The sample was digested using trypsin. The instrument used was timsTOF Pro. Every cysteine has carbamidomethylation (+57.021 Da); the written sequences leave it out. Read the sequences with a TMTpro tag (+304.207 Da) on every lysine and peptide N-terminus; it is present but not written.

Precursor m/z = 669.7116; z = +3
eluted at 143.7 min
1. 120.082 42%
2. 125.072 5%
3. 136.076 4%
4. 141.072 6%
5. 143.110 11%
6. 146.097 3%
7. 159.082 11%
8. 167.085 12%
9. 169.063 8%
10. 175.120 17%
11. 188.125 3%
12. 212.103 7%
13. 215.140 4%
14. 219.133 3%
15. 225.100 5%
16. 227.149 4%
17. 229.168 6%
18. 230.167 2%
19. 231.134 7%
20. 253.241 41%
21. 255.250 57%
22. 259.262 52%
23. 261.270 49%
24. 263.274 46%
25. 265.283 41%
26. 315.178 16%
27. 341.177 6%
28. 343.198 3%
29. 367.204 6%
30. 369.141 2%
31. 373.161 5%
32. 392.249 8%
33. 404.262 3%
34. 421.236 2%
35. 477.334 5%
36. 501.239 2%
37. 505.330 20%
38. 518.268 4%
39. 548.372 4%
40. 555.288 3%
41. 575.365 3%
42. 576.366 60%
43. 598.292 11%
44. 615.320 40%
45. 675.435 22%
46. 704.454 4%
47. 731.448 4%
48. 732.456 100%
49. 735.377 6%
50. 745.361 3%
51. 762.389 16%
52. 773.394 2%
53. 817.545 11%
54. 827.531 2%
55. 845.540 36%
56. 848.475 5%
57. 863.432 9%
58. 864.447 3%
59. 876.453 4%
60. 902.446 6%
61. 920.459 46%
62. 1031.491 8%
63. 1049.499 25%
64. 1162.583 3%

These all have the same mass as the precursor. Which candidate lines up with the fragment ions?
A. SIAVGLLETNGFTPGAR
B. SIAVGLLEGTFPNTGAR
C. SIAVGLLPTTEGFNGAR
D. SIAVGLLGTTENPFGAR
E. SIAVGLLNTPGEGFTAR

B
Number of matched b and y ions: 10 for A, 14 for B, 9 for C, 9 for D and 9 for E.

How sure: 99%
Peak identities: 732.456: b5; 576.366: b3; 920.459: y9; 120.082: imm. F; 615.320: y6; 845.540: b6; 1049.499: y10; 675.435: b4; 505.330: b2; 175.120: y1; 762.389: y7; 598.292: y6-NH3; 817.545: a6; 863.432: y8; 1031.491: y10-H2O; 392.249: b1; 212.103: internal PN; 902.446: y9-H2O; 477.334: a2; 548.372: a3; 518.268: y5; 745.361: y7-NH3; 1162.583: y11; 827.531: b6-H2O; 501.239: y5-NH3